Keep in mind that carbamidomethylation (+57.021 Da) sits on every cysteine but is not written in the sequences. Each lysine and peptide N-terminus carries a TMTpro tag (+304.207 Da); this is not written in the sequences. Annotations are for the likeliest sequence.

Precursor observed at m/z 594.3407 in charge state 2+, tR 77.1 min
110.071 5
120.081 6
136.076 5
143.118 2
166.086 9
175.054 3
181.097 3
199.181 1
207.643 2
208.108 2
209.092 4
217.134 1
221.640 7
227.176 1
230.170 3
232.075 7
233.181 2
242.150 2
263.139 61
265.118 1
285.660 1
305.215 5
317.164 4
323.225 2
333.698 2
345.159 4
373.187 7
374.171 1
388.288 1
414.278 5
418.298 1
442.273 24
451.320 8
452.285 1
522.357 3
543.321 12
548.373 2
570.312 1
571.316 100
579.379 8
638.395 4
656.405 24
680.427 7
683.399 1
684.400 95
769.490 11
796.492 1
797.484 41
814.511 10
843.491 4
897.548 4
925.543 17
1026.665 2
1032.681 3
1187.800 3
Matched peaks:
| m/z | ion |
|---|---|
| 110.071 | imm. H |
| 120.081 | imm. F |
| 166.086 | y1 |
| 199.181 | internal LL-CO |
| 227.176 | internal LL |
| 242.150 | internal LQ |
| 263.139 | y2 |
| 305.215 | tag ion |
| 373.187 | y3-H2O |
| 374.171 | y3-NH3 |
| 414.278 | a1 |
| 442.273 | b1 |
| 452.285 | internal LLQP |
| 543.321 | a2 |
| 571.316 | b2 |
| 656.405 | a3 |
| 684.400 | b3 |
| 769.490 | a4 |
| 797.484 | b4 |
| 897.548 | a5 |
| 925.543 | b5 |
Best match: HELLQPF
Posterior probability: 98%
Modifications: only the fixed ones
Molecular formula: C50[13C]7H87N11[15N]2O14
Theoretical neutral mass: 1186.6671 Da
Mass error: -0.2 ppm
Share of listed intensity explained: 79%
Bonds covered: 6 of 6
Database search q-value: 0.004
From protein: Proliferation-associated protein 2G4 (Pa2g4, Q6AYD3)
Residues: 299-305
Organism: Rattus norvegicus
Measured neutral mass: 1186.667 Da
Peptide ends: one end was not made by the enzyme
Order not shown by the fragments: none

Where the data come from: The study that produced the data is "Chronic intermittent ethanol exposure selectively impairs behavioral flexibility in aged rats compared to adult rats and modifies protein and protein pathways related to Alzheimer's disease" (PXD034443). The specimen is from Rattus norvegicus. Conditions of this sample: material: hippocampus; time: young adult (8 weeks old at start); tmt mix: ethanol gavage and water gavage rats; fraction: 2. The proteins underwent trypsin digestion. Tandem mass spectra were obtained on Q Exactive HF.